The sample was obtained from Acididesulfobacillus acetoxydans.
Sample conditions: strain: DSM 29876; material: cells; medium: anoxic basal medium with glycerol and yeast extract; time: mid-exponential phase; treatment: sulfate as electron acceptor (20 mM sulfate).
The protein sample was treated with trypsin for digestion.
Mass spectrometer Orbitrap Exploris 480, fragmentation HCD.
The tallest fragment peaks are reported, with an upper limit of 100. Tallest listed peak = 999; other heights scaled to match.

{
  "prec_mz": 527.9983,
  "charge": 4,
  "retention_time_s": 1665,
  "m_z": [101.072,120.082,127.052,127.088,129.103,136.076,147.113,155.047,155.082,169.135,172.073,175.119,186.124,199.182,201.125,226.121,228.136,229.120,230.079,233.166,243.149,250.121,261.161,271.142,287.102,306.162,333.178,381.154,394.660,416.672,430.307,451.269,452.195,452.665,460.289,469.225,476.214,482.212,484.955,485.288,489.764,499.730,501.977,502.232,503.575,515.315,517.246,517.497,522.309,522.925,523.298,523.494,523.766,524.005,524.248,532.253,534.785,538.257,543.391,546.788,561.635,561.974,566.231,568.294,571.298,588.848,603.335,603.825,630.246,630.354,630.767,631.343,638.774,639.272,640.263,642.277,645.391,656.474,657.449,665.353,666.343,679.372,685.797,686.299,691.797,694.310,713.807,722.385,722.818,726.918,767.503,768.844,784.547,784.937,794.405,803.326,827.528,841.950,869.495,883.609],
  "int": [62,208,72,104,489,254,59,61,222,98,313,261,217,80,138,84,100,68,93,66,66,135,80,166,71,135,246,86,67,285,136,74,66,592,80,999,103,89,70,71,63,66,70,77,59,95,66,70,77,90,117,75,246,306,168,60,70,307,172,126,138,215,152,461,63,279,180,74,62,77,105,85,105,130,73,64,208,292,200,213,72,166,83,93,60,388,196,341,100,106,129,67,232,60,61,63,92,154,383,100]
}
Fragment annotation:
y1: 175.12
y2: 306.16
y3: 469.23
y4: 568.29
y5: 665.35
y5++: 333.18
y9++: 489.76
y10++: 546.79
y11++: 603.34
b12++: 694.31
b13++: 722.82
y3-NH3: 452.20
b12-NH3++: 685.80
b13-H2O++: 713.81
a2: 250.12
prec-H2O++++: 523.49
Imm-Q: 101.07
Imm-Y: 136.08
b12-NH3++ isotope: 686.30
Call: NYQTMLDLNAGKGPVYMR + a calcium ion in place of two protons (+37.947 Da) (site open)
Posterior probability: 0.90
Other candidates: none in contention
From protein: Adenylyl-sulfate reductase (DEACI_0465, A0A8S0XAH9)
Protein's organism: Acididesulfobacillus acetoxydans